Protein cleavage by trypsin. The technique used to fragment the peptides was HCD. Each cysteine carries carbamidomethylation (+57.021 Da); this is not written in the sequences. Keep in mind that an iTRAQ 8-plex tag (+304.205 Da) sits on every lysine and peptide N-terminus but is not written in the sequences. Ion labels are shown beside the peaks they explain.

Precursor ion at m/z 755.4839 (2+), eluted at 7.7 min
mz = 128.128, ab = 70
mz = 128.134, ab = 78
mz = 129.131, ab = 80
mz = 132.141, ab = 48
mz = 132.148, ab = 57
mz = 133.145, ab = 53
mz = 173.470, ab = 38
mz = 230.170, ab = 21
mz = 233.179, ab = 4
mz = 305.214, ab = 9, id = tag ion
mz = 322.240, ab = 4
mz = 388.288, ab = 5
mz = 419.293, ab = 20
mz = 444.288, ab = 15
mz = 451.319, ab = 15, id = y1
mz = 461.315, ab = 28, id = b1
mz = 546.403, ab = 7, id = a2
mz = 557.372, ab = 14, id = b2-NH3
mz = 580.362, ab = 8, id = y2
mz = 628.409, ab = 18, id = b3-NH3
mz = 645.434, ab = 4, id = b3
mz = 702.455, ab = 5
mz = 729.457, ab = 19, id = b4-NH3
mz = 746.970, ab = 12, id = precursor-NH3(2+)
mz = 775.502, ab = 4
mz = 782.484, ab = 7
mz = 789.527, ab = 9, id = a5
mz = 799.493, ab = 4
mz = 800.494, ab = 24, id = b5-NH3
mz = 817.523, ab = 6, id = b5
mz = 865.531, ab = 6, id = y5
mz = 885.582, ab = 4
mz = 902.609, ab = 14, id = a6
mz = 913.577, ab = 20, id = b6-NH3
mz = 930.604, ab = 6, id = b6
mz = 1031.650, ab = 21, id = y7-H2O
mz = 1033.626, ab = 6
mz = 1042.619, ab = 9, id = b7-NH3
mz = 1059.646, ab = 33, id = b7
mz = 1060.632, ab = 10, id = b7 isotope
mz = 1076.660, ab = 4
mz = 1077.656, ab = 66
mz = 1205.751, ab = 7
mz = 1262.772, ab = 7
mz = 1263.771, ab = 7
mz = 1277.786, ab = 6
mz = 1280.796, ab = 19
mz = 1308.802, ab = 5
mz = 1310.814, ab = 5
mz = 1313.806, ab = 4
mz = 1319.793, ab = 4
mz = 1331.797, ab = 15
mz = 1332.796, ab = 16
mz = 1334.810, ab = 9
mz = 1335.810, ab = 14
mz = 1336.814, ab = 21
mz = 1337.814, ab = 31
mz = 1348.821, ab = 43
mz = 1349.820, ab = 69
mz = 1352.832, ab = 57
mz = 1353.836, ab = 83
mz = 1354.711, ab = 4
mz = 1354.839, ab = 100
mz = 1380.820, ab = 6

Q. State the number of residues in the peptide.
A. 8 amino acid residues.

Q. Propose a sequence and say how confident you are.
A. RIATAIEK
Chance of being right: 0.99

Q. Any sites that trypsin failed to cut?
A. 1 in total, after R1.